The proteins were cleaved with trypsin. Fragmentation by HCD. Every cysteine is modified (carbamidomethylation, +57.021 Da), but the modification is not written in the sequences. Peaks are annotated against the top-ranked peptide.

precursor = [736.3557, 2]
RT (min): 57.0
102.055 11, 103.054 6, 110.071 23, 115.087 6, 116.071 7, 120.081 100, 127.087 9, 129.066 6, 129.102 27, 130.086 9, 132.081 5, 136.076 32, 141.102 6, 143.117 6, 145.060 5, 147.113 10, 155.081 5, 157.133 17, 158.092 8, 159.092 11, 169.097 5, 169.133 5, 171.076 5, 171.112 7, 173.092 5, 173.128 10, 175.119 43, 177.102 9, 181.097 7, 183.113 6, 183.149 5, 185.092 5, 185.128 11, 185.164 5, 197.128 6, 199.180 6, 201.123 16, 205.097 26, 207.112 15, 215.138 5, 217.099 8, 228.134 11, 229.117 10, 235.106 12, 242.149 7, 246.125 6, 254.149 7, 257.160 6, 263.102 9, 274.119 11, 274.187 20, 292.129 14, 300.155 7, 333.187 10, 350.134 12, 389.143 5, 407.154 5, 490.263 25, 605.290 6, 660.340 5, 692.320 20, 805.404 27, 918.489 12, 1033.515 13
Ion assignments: {"Imm-E": 102.06, "Imm-F": 120.08, "GS internal": 145.06, "y1-NH3": 158.09, "LS-CO internal": 173.13, "y1": 175.12, "a2": 177.10, "LS-H2O internal": 183.11, "LS internal": 201.12, "b2": 205.10, "SF-CO internal": 207.11, "DI internal": 229.12, "SF internal": 235.11, "y2-NH3": 257.16, "FD internal": 263.10, "b3-H2O": 274.12, "y2": 274.19, "b3": 292.13, "SFD internal": 350.13, "GSFD internal": 407.15, "y4": 490.26, "y5": 605.29, "y6": 692.32, "y7": 805.40, "y8": 918.49, "y9": 1033.52}
Proposed peptide: FGSFDILSDSEVR, 99%
Elemental formula: C65H98N16O23; Calculated monoisotopic mass: 1470.6991 Da; Mass error: -1.5 ppm; Intensity explained: 58%; Bonds covered: 10 of 12; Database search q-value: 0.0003; Precursor neutral mass: 1470.697 Da; Residues whose order the peaks leave open: F1-G2, S10-E11